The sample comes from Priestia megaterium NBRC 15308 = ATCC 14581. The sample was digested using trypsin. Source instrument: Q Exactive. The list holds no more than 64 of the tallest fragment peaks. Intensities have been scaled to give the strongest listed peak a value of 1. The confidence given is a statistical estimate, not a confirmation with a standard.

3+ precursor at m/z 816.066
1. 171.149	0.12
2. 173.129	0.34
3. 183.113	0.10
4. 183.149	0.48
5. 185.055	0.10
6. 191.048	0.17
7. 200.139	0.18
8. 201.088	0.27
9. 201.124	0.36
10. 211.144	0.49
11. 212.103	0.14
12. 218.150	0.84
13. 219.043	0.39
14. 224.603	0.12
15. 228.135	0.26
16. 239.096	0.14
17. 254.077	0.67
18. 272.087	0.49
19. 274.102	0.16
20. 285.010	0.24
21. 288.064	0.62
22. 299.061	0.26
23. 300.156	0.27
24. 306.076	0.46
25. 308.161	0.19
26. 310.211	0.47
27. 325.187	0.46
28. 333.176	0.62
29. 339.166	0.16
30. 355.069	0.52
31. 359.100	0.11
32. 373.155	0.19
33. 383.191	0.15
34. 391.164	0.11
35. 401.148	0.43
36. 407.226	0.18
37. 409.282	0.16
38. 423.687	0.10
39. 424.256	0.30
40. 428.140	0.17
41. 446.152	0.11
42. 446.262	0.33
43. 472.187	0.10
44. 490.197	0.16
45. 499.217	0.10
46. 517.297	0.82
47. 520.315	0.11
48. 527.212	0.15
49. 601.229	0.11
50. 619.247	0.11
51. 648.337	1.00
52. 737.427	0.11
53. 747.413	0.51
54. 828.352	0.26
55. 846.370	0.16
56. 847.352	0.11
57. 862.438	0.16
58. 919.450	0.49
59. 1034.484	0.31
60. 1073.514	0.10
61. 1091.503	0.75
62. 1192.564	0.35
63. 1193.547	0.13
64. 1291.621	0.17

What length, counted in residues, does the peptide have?
Residues: 24.

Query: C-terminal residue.
Lysine [K].

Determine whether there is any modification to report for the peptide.
Nope.

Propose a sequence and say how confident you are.
1. DCSIAEINPLVVTGDGDVMALDAK	0.99

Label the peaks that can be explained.
  218.150 y2
  333.176 y3
  446.262 y4
  517.297 y5
  648.337 y6
  747.413 y7
  862.438 y8
  919.450 y9
  1034.484 y10
  1091.503 y11
  1192.564 y12
  1291.621 y13
  219.043 b2
  306.076 b3
  490.197 b5
  619.247 b6
  846.370 b8
  200.139 y2-H2O
  201.124 y2-NH3
  288.064 b3-H2O
  401.148 b4-H2O
  472.187 b5-H2O
  601.229 b6-H2O
  828.352 b8-H2O
  191.048 a2
  183.149 int. PL-CO
  201.088 int. AE
  211.144 int. PL
  212.103 int. NP
  228.135 int. IN
  274.102 int. TGD
  300.156 int. ALD
  310.211 int. PLV
  325.187 int. INP
  409.282 int. PLVV
  424.256 int. NPLV

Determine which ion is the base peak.
Peak m/z 648.337 -> y6: the last 6 residues (MALDAK), charge 1+.

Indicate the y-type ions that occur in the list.
y2, y3, y4, y5, y6, y7, y8, y9, y10, y11, y12 and y13.